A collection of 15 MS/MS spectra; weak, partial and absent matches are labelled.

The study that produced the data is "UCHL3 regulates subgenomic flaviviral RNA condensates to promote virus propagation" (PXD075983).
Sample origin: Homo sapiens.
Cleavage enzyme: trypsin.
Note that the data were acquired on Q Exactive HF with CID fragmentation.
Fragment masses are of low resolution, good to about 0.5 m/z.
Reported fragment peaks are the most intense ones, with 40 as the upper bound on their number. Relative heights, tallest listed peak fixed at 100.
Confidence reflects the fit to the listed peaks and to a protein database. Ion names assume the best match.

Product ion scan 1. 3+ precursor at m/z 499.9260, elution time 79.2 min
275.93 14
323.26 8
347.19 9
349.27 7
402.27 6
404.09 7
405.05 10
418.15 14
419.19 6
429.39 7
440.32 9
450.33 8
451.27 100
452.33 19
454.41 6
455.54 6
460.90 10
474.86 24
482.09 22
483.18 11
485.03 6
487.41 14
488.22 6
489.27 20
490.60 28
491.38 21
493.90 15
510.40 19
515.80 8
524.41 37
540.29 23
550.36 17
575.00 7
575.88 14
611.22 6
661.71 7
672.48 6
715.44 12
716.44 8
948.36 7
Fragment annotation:
ion	m/z
y1	451.27
y2	550.36
y2++	275.93
y3++	349.27
y4++	429.39
y7++	575.00
b3	487.41
b7	948.36
b7++	474.86
b8++	524.41
p-H2O+++	493.90
y1 M+1	452.33
b3 M+1	488.22
Rank 1: WYHPGC[Carbamidomethyl]FVK[TMTpro] (confidence 99%)
Molecular formula: C66[13C]7H101N15[15N]2O15S; Order not fixed by the main ion series: W1-Y2, P4-G5

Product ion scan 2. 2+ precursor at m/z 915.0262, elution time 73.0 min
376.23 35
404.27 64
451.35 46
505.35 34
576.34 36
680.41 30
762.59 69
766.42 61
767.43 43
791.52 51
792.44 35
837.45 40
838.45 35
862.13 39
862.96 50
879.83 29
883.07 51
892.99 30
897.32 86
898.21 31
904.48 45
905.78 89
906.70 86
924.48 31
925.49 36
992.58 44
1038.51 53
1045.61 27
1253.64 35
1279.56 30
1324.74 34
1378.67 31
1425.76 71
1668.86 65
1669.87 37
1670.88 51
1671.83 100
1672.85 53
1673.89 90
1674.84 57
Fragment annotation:
ion	m/z
y1	451.35
y3	680.41
y4	767.43
y6	925.49
y7	1038.51
y9	1253.64
y10	1324.74
y11	1425.76
b1	404.27
b2	505.35
b3	576.34
b5	791.52
b6	904.48
b11	1378.67
b8-NH3	1045.61
a1	376.23
p-H2O++	905.78
Rank 1: [TMTpro]-VTASQLSASNN[Deamidated]K[TMTpro] (confidence 85%); or [TMTpro]-VTASQLSASN[Deamidated]NK[TMTpro] (confidence 5%)
Molecular formula: C65[13C]14H135N17[15N]4O27; Order not fixed by the main ion series: S4-Q5, S7-A8, N10-N11

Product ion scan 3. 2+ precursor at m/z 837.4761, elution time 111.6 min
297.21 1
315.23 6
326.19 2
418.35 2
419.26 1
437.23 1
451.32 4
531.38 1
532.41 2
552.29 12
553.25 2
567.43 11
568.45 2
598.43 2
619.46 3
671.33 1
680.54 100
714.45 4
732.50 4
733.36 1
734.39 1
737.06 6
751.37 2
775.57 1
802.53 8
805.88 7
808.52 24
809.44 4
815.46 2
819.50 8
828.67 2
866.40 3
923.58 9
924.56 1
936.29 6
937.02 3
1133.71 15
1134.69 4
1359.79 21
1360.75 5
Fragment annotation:
ion	m/z
y1	451.32
y2	598.43
y4	808.52
y5	923.58
y7	1133.71
y7++	567.43
y9	1359.79
y9++	680.54
y10++	737.06
b3	315.23
b7	751.37
b8	866.40
b3-H2O	297.21
p-H2O++	828.67
y4 M+1	809.44
y5 M+1	924.56
y7 M+1	1134.69
y9 M+1	1360.75
Rank 1: NSIPEPIDPLFK[TMTpro] (confidence 99%)
Molecular formula: C72[13C]7H125N15[15N]2O22; Order not fixed by the main ion series: N1-S2, P4-E5, P6-I7, P9-L10

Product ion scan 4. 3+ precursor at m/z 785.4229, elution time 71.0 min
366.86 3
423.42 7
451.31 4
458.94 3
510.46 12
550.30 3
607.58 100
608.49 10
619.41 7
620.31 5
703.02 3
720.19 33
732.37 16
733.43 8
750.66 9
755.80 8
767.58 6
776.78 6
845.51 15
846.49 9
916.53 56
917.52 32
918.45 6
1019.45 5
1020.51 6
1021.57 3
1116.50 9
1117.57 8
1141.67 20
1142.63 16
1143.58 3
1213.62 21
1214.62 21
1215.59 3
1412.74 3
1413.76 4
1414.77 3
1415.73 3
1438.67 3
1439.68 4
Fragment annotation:
ion	m/z
y8	1019.45
y8++	510.46
y9	1116.50
y10	1213.62
y10++	607.58
y12	1438.67
y12++	720.19
y13++	755.80
b4	619.41
b5	732.37
b6	845.51
b7	916.53
b9	1141.67
b12-NH3	1415.73
b5 M+1	733.43
b6 M+1	846.49
b7 M+1	917.52
b9 M+1	1142.63
Rank 1: [TMTpro]-GAEGILAPQPPPPQQHQER (confidence 90%)
Molecular formula: C97[13C]7H165N29[15N]2O31; Order not fixed by the main ion series: G1-G4, P8-Q9, P12-R19

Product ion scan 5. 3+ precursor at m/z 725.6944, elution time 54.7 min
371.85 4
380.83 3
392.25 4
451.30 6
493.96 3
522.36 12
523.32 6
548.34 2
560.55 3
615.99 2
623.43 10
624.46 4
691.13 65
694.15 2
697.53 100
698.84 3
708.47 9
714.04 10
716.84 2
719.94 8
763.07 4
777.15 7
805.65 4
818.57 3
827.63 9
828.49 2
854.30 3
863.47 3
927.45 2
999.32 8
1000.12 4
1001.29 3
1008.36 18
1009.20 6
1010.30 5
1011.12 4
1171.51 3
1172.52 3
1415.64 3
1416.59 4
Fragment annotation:
ion	m/z
y1	451.30
y2	522.36
y3	623.43
y4++	380.83
y7++	560.55
b4	697.53
b6	927.45
b8	1171.51
b10	1415.64
b10++	708.47
b11++	777.15
b12++	827.63
y8-H2O++	615.99
b12-H2O++	818.57
y3 M+1	624.46
Rank 1: [TMTpro]-AASYTEEDEN[Deamidated]HTAK[TMTpro] (confidence 90%)
Molecular formula: C80[13C]14H145N19[15N]4O35; Order not fixed by the main ion series: A1-Y4, T5-E6, E9-N10

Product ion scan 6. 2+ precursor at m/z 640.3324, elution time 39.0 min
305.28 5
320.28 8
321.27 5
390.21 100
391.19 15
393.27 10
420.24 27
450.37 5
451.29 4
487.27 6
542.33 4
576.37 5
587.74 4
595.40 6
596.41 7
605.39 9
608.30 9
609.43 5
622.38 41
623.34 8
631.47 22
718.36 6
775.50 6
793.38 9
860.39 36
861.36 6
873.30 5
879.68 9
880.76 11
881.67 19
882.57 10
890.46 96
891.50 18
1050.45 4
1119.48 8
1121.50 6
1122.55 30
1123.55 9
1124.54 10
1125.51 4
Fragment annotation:
ion	m/z
y4	390.21
y9	860.39
b1	420.24
b3	605.39
b4	718.36
b5	775.50
b6	890.46
y5-H2O	487.27
y8-H2O++	393.27
p-H2O++	631.47
y4 M+1	391.19
y9 M+1	861.36
b6 M+1	891.50
Rank 1: [TMTpro]-DGQLGN[Deamidated]GGTR (confidence 98%)
Molecular formula: C45[13C]7H87N15[15N]2O20; Order not fixed by the main ion series: G2-Q3, G7-R10

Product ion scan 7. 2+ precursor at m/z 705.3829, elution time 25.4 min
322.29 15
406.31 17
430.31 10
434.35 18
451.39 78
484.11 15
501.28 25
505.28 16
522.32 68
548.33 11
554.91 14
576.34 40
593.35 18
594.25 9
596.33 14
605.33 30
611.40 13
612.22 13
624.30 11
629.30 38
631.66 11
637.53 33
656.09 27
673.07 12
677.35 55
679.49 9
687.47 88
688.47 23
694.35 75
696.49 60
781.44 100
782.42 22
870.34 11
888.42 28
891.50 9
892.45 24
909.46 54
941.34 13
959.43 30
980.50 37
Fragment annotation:
ion	m/z
y1	451.39
y2	522.32
y3	637.53
y4	694.35
y5	781.44
y6	909.46
y7	980.50
y8++	554.91
y9++	605.33
y10++	656.09
b4	430.31
b5	501.28
b6	629.30
b9	888.42
b10	959.43
y1-NH3	434.35
y2-NH3	505.28
y4-NH3	677.35
y6-H2O	891.50
y6-NH3	892.45
b9-H2O	870.34
b10-H2O	941.34
p-H2O++	696.49
y5 M+1	782.42
Rank 1: VTTQAQSGDAK[TMTpro] (confidence 99%)
Molecular formula: C52[13C]7H101N15[15N]2O22; Order not fixed by the main ion series: none

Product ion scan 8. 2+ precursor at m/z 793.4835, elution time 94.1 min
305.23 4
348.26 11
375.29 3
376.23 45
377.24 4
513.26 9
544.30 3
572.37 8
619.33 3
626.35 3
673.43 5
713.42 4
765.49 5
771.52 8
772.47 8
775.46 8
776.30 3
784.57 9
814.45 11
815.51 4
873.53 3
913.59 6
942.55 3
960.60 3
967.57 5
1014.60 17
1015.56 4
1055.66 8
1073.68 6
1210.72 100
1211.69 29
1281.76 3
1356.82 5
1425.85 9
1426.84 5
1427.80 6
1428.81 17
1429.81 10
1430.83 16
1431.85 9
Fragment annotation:
ion	m/z
y5	513.26
y6	626.35
y7	713.42
y8	814.45
y9	913.59
y10	1014.60
y12	1210.72
b1	376.23
b3	572.37
b4	673.43
b5	772.47
b6	873.53
b7	960.60
b8	1073.68
b7-H2O	942.55
b8-H2O	1055.66
b11-NH3	1281.76
a1	348.26
a3	544.30
p-H2O++	784.57
b1 M+1	377.24
y8 M+1	815.51
y10 M+1	1015.56
y12 M+1	1211.69
Rank 1: [TMTpro]-APVTVTSLPAGVR[Methyl] (confidence 85%)
Molecular formula: C65[13C]7H125N17[15N]2O20; Order not fixed by the main ion series: P2-V3, P9-R13

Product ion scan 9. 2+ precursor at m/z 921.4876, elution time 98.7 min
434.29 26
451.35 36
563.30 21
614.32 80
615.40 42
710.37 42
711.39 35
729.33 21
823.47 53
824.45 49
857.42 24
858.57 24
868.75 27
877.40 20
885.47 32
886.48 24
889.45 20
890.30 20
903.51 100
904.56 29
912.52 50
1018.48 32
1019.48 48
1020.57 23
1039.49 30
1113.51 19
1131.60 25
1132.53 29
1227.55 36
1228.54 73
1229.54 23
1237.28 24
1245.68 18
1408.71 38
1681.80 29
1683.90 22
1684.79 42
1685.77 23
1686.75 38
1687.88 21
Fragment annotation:
ion	m/z
y1	451.35
y2	614.32
y3	729.33
y5	1018.48
y6	1131.60
b1	434.29
b3	710.37
b4	823.47
b7	1227.55
y6-H2O	1113.51
y2 M+1	615.40
Rank 1: [TMTpro]-EYLIC[Carbamidomethyl]EDYK[TMTpro] via the M+1 peak (confidence 99%)
Molecular formula: C71[13C]14H131N13[15N]4O25S; Order not fixed by the main ion series: Y2-L3, C5-E6

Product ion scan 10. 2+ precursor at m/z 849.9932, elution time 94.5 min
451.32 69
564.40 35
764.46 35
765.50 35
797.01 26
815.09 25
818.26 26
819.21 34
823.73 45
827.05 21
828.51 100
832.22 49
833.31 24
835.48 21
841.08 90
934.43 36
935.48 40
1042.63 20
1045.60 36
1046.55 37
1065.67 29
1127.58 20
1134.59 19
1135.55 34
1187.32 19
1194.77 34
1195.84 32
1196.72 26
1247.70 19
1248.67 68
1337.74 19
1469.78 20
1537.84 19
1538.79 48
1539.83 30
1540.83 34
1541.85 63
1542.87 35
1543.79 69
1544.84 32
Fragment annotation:
ion	m/z
y1	451.32
y2	564.40
y4	764.46
b6	934.43
b8	1134.59
b9	1247.70
Rank 1: [TMTpro]-GPLSC[Carbamidomethyl]DTVLK[TMTpro] via the M+1 peak (confidence 65%)

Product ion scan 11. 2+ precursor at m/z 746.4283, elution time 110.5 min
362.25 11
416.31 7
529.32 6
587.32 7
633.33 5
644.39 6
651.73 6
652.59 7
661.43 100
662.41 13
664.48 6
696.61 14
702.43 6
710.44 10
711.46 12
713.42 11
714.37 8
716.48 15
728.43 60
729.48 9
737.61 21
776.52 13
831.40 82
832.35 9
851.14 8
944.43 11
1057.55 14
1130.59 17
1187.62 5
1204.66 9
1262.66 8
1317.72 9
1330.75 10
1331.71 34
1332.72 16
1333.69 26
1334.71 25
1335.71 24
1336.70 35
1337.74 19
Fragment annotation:
ion	m/z
y5	661.43
y6	776.52
y9	1130.59
b1	362.25
b3	587.32
b4	716.48
b5	831.40
b6	944.43
b7	1057.55
b8	1204.66
b9	1317.72
y5-NH3	644.39
b8-NH3	1187.62
p-H2O++	737.61
y5 M+1	662.41
b5 M+1	832.35
Rank 1: [TMTpro]-GPQEDLLFLR (confidence 99%)
Molecular formula: C62[13C]7H111N15[15N]2O19; Order not fixed by the main ion series: P2-Q3

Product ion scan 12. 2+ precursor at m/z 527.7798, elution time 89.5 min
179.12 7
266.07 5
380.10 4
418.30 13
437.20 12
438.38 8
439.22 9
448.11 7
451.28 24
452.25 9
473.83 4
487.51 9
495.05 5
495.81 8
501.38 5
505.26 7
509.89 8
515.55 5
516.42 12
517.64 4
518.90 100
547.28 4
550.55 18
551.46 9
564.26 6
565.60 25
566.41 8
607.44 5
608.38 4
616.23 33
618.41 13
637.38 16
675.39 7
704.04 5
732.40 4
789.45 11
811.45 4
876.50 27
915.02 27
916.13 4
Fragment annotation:
ion	m/z
y1	179.12
y2	266.07
y4	380.10
y5	437.20
y7	637.38
b1	418.30
b2	505.26
b3	618.41
b4	675.39
b5	732.40
b6	789.45
b7	876.50
p-H2O++	518.90
Rank 1: [TMTpro]-ISIGGGSC[Carbamidomethyl] (confidence 99%)
Molecular formula: C37[13C]7H76N10[15N]2O15S; Order not fixed by the main ion series: none

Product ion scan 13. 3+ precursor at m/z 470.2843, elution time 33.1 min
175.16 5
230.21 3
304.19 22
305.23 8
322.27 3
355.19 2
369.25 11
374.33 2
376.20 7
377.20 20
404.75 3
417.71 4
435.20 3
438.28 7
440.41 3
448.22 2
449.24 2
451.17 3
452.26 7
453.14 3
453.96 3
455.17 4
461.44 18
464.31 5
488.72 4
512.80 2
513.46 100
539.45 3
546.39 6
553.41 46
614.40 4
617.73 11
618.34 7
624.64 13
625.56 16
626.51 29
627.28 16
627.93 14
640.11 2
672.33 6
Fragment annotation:
ion	m/z
y1	175.16
y3	374.33
b2	624.64
b3++	369.25
b8++	617.73
b1 or y4	461.44
Rank 1: [TMTpro]-RYLPLSQAR via the M+1 peak (confidence 60%)

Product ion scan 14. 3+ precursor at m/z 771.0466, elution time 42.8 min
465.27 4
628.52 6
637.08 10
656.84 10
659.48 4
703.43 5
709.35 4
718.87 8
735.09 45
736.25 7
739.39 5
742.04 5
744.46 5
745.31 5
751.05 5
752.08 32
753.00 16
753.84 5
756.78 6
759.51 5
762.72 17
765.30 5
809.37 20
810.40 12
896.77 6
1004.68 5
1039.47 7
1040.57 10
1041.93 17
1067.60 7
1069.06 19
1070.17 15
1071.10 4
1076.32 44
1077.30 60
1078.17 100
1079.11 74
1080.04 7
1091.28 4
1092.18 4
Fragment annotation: no assignments
Rank 1: no confident match

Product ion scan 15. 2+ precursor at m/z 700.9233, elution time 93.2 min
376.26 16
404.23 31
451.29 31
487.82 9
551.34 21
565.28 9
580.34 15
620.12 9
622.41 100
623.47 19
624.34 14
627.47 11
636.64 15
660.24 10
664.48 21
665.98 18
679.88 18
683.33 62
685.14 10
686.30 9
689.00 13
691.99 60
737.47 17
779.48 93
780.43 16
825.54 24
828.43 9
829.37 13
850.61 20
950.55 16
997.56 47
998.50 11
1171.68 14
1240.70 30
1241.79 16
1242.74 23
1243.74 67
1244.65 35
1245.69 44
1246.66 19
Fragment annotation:
ion	m/z
y1	451.29
y2	565.28
y3	622.41
y4	737.47
y5	850.61
y6	997.56
b1	404.23
b2	551.34
b3	664.48
b4	779.48
b6	950.55
a1	376.26
p-H2O++	691.99
y3 M+1	623.47
b4 M+1	780.43
y6 M+1	998.50
Rank 1: [TMTpro]-VFLN[Deamidated]GNK[TMTpro] (confidence 99%)
Molecular formula: C52[13C]14H107N11[15N]4O17; Order not fixed by the main ion series: none